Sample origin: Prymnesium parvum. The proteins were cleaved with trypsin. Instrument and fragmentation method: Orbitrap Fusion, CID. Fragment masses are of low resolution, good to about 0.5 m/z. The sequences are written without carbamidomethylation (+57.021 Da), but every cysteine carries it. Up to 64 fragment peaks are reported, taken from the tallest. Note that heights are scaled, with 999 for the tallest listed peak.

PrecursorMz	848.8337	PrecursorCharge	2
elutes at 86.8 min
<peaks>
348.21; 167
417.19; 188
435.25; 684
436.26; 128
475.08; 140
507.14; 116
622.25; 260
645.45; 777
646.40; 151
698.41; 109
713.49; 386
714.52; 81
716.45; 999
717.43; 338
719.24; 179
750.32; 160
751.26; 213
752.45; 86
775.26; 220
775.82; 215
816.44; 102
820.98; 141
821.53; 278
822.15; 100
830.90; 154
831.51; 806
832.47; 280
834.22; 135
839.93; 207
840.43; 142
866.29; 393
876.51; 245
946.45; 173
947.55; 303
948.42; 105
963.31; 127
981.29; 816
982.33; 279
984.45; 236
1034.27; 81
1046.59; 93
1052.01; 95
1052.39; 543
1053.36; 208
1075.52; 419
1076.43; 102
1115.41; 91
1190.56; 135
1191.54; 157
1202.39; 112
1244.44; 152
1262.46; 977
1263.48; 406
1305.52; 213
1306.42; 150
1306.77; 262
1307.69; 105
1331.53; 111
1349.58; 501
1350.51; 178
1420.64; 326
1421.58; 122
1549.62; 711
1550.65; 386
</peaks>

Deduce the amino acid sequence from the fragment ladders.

In neutral form, the 2+ precursor at m/z 848.8337 has a mass of 1695.653 Da.

y ions: C-terminus first, starting mass water plus a proton (19.018):
y? 507.14: +488.12 = a stretch that the mass alone does not identify
y? 622.25: +115.11 = D
y? 751.26: +129.01 = E
y? 866.29: +115.03 = D
y? 981.29: +115.00 = D
y? 1052.39: +71.10 = A
y? 1262.46: +210.07 = a gap that may be L/I + P (this step gives no order)
y? 1349.58: +87.12 = S
From the last y ion up to MH+: 347.08 = a stretch that the mass alone does not identify

b series | from N-terminus | start H+ (1.007):
b? 348.21: +347.20 = a stretch that the mass alone does not identify
b? 435.25: +87.04 = S
b? 645.45: +210.20 = a gap that may be L/I + P (this step gives no order)
b? 716.45: +71.00 = A
b? 831.51: +115.06 = D
b? 946.45: +114.94 = D
b? 1075.52: +129.07 = E
b? 1190.56: +115.04 = D
b? 1305.52: +114.96 = D
b? 1420.64: +115.12 = D
b? 1549.62: +128.98 = E
From the final b ion to the full peptide (MH+, water subtracted): 129.03 = E

These steps get as far as (347.20 Da)S(210.20 Da)ADDEDDDEE, leaving the gaps open.

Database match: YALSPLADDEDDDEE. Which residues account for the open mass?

347.20: YAL, 347.185 by calculation
210.20: PL, 210.137 by calculation
Its calculated mass is 1695.664 Da, and the precursor gives 1695.653.

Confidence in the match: 99%
Peaks accounted for: 348.21 is b3, 417.19 is b4-H2O, 435.25 is b4, 436.26 is b4 M+1, 507.14 is y4, 622.25 is y5, 645.45 is b6, 646.40 is b6 M+1, 698.41 is b7-H2O, 716.45 is b7, 717.43 is b7 M+1, 751.26 is y6, 752.45 is y6 M+1, 831.51 is b8, 832.47 is b8 M+1, 839.93 is precursor-H2O++, 866.29 is y7, 946.45 is b9, 963.31 is y8-H2O, 981.29 is y8, 982.33 is y8 M+1, 1052.39 is y9, 1053.36 is y9 M+1, 1075.52 is b10, 1076.43 is b10 M+1, 1190.56 is b11, 1244.44 is y11-H2O, 1262.46 is y11, 1263.48 is y11 M+1, 1305.52 is b12, 1306.42 is b12 M+1, 1331.53 is y12-H2O, 1349.58 is y12, 1350.51 is y12 M+1, 1420.64 is b13, 1421.58 is b13 M+1, 1549.62 is b14, 1550.65 is b14 M+1